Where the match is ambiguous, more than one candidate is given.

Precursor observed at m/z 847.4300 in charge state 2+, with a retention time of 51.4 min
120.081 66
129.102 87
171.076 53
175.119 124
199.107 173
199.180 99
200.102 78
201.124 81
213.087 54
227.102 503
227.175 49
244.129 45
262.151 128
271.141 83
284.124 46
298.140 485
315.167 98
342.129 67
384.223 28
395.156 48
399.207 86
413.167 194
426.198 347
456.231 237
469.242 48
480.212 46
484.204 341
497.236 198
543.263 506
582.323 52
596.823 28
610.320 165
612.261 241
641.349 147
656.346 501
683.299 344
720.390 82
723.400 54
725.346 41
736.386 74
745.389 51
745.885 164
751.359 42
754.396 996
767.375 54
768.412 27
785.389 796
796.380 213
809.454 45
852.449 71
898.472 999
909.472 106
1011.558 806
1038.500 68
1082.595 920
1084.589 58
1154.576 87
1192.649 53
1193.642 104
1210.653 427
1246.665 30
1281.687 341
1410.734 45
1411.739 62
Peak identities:
- 175.12: y1 +R
- 262.15: y2 +S
- 399.21: y3 +H
- 456.23: y4 +G
- 543.26: y5 +S
- 656.35: y6 +I
- 785.39: y7 +E
- 898.47: y8 +L
- 1011.56: y9 +L
- 1082.60: y10 +A
- 1210.65: y11 +Q
- 1281.69: y12 +A
- 641.35: y12++
- 1410.73: y13 +E
- 754.40: y14++ +P
- 284.12: b3 +ADP
- 413.17: b4 +E
- 484.20: b5 +A
- 612.26: b6 +Q
- 683.30: b7 +A
- 796.38: b8 +L
- 909.47: b9 +L
- 767.38: y7-H2O
- 1192.65: y11-H2O
- 596.82: y11-H2O++
- 745.39: y14-H2O++
- 745.89: y14-NH3++
- 395.16: b4-H2O
- 199.11: internal-PE-CO
- 199.18: internal-LL-CO
- 200.10: internal-AQ
- 201.12: internal-IS
- 213.09: internal-DP
- 227.10: internal-PE
- 227.18: internal-LL
- 271.14: internal-AQA
- 298.14: internal-PEA
- 342.13: internal-DPE
- 384.22: internal-AQAL
- 426.20: internal-PEAQ
- 497.24: internal-PEAQA
- 610.32: internal-PEAQAL
- 1411.74: y13 M+1
Suggested sequence: ADPEAQALLEISGHSR
Match confidence: 0.99
Modified residues: none; Molecular formula: C71H116N22O26; Theoretical neutral mass: 1692.8431 Da; Explained intensity: 90%; Bonds covered: 14 of 15; From protein: MTOR-associated protein MEAK7 (MEAK7, Q6P9B6); Organism: Homo sapiens; Residues the ladder does not order: A1-D2

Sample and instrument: Organism: Homo sapiens. Fragmentation: HCD.